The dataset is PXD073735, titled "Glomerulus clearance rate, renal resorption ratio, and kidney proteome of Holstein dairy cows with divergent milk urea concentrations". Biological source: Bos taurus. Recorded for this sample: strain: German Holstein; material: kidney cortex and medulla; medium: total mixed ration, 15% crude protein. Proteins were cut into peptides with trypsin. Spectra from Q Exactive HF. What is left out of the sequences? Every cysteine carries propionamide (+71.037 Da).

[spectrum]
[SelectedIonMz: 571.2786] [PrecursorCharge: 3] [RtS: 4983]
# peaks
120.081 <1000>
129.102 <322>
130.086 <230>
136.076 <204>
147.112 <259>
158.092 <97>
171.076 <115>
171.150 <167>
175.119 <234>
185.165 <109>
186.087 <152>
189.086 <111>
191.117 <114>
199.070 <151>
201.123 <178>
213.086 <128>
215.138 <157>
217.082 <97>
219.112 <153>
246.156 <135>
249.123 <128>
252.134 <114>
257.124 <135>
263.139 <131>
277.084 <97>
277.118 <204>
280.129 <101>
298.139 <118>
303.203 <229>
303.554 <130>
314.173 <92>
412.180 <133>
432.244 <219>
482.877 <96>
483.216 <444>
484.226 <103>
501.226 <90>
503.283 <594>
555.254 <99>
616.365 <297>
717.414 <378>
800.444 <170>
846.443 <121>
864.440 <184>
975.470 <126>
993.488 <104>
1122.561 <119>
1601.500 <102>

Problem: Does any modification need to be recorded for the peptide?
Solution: Yes. What should be reported: oxidation on M9.

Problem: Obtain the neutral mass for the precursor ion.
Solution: 1710.814 Da, found by subtracting 1.00728 from the m/z and multiplying the difference by 3.

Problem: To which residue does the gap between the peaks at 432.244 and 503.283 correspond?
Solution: The two peaks differ by 71.039; this matches alanine (A), residue mass 71.037.

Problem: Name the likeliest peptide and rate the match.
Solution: ESVNAAFEM(+15.99)TLAEGVK (99%)

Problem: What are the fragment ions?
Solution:
120.081,imm. F
129.102,y1-H2O
130.086,y1-NH3
147.112,y1
158.092,int NA-CO
186.087,int NA
189.086,a2
191.117,int AF-CO
199.070,b2-H2O
215.138,int TL
217.082,b2
219.112,int AF
249.123,int FE-CO
257.124,int NAA
277.084,int EM(+15.99)
277.118,int FE
298.139,b3-H2O
303.203,y3
314.173,int LAE
412.180,b4-H2O
432.244,y4
483.216,b5-H2O
501.226,b5
503.283,y5
616.365,y6
717.414,y7
800.444,y8-CH4SO
846.443,y8-H2O
864.440,y8
975.470,y9-H2O
993.488,y9
1122.561,y10-H2O

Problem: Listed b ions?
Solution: b2 and b5.

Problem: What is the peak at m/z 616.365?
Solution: m/z 616.365 is due to y6, that is, the last 6 residues (LAEGVK), charge 1+.

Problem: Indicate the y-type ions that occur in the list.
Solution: y1, y3, y4, y5, y6, y7, y8 and y9.